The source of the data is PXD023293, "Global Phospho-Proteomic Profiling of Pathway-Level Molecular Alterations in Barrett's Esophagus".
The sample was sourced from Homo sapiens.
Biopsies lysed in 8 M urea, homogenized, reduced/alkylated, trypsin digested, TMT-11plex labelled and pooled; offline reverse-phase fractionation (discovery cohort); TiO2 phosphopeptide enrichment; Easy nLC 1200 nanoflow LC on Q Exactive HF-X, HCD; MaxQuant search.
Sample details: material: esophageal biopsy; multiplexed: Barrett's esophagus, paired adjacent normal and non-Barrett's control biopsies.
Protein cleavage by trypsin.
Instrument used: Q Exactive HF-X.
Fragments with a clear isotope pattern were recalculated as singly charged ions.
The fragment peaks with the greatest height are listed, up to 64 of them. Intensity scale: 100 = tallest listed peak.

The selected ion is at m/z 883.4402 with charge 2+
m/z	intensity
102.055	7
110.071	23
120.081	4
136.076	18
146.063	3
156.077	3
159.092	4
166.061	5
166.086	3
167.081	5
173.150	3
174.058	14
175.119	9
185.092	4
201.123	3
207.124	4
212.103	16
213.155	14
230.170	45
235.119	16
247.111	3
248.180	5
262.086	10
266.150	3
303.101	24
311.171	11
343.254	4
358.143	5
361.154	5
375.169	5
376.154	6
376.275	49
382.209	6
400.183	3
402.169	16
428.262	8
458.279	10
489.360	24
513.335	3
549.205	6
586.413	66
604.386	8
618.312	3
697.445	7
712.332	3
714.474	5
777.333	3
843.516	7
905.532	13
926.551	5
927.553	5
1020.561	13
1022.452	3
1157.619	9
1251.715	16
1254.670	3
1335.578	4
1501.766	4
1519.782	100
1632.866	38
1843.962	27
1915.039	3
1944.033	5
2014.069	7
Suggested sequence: [Acetyl]-MEVM[Oxidation]NLM[Oxidation]EQPIK[TMT6plex]
Reliability: very high
Modifications: acetylation on the N-terminus, oxidation on M4, oxidation on M7 and a TMT 6/10/11-plex tag on K12 | Molecular formula: C72[13C]4H129N16[15N]O24S3 | Explained intensity: 40% | Backbone bonds with an ion: 9 of 11 | Protein match: Junction plakoglobin (JUP, P14923) | Taxon: Homo sapiens | Neutral mass: 1764.866 Da
Annotated peaks: 102.06 is imm E, 146.06 is a1, 174.06 is b1, 230.17 is intact tag, 303.10 is b2, 358.14 is EVM[Oxidation]-H2O internal, 361.15 is VM[Oxidation]N internal, 375.17 is M[Oxidation]NL internal, 376.15 is EVM[Oxidation] internal, 376.28 is y1, 402.17 is b3, 489.36 is y2, 549.21 is b4, 586.41 is y3, 697.45 is y4-NH3, 712.33 is b6-CH4SO, 714.47 is y4, 843.52 is y5, 926.55 is y6-CH4SO, 927.55 is y6-CH4SO+i